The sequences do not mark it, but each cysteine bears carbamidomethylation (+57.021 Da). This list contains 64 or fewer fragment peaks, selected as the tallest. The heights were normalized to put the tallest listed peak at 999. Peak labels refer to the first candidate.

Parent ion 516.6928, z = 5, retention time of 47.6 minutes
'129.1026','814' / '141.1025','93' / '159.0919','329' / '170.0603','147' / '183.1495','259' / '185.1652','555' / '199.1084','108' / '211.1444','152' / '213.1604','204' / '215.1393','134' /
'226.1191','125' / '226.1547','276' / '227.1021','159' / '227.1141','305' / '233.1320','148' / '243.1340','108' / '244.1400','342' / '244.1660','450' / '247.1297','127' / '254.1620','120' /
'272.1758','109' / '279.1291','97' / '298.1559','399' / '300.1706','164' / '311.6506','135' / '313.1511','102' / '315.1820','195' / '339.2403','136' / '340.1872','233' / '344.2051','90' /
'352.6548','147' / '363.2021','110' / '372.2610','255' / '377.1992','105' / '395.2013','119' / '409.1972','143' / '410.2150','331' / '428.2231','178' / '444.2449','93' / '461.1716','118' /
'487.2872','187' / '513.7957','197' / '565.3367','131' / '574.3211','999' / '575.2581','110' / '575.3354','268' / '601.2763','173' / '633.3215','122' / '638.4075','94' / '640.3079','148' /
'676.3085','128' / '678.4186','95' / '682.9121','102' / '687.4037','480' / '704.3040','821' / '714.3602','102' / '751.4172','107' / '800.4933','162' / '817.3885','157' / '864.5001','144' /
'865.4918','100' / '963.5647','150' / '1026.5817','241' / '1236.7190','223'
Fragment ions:
ion	m/z
y5	574.3211
b6	704.3040
y1-H2O	129.1026
internal LV-CO	185.1652
y6	687.4037
y2	244.1660
b2	244.1400
b4-H2O	410.2150
W immonium	159.0919
b2-NH3	227.1141
y2-H2O	226.1547
internal PL-CO	183.1495
y3	372.2610
y9	1026.5817
internal LPE	340.1872
y11	1236.7190
internal LV	213.1604
y9(2+)	513.7957
internal WK	315.1820
y4	487.2872
b4	428.2231
internal LW	300.1706
y7	800.4933
internal PE	227.1021
b7	817.3885
internal PL	211.1444
b6-CH4SO	640.3079
b6(2+)	352.6548
b7(2+)	409.1972
internal KPL	339.2403
internal EL-CO	215.1393
a6	676.3085
internal RP	254.1620
internal PSM(ox)E	461.1716
b5	575.2581
internal LW-CO	272.1758
internal EL	243.1340
internal PE-CO	199.1084
y12(2+)	682.9121
b5-H2O(2+)	279.1291
internal LSDK	444.2449
y6(2+)	344.2051
Leading candidate: SRPSM(ox)ELVLWKPLPELLSDKPK, confident, 99%
Modifications: oxidation on M5
Mass error: +3.2 ppm
Explained intensity: 77%
Bond coverage: 14 of 21
Protein's organism: Homo sapiens
Measured neutral mass: 2578.428 Da
Residues whose order the peaks leave open: S1-R2, P3-S4, V8-W10, P12-L13, P14-E15, P21-K22

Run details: Sample species: Homo sapiens. For these spectra the fragmentation method was HCD.